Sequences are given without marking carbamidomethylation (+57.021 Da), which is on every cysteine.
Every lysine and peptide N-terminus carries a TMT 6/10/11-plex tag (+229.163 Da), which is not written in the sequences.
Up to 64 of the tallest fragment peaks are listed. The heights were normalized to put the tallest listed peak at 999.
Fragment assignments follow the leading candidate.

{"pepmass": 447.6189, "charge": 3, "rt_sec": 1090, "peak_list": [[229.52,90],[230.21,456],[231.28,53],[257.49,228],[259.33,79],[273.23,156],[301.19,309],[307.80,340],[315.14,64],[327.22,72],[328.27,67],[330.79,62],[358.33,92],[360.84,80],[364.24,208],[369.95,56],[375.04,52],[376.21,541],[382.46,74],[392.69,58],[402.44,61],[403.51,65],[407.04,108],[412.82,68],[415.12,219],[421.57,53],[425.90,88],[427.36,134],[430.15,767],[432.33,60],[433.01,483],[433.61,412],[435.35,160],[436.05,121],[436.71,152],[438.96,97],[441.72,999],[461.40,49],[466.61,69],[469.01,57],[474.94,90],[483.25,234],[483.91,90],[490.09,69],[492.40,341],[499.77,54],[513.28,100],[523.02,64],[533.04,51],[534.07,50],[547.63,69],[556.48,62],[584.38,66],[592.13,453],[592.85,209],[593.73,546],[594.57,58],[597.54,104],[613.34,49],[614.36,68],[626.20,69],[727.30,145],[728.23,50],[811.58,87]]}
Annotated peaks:
  376.21 y1 +K
  513.28 y2 +H
  727.30 y4 +TL
  364.24 y4^2
  499.77 y6^2 +RD
  614.36 b3 +LRD
  307.80 b3^2
  358.33 b4^2 +T
  415.12 b5^2 +L
  483.25 b6^2 +H
  315.14 a1
  441.72 prec-H2O^3
  728.23 y4 13C
Best candidate: LRDTLHK
Probability correct: 0.85
Mods: only the fixed ones; Molecular formula: C54[13C]8H107N15[15N]2O15; Calculated monoisotopic mass: 1339.8342 Da; Precursor mass error: +0.5 ppm; Backbone bonds with an ion: 5 of 6; Residues the ladder does not order: R2-D3

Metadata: Species listed for the study: Homo sapiens and Mus musculus. The digestion used trypsin. For these spectra the fragmentation method was CID. Expect fragment mass errors of up to 0.5 m/z.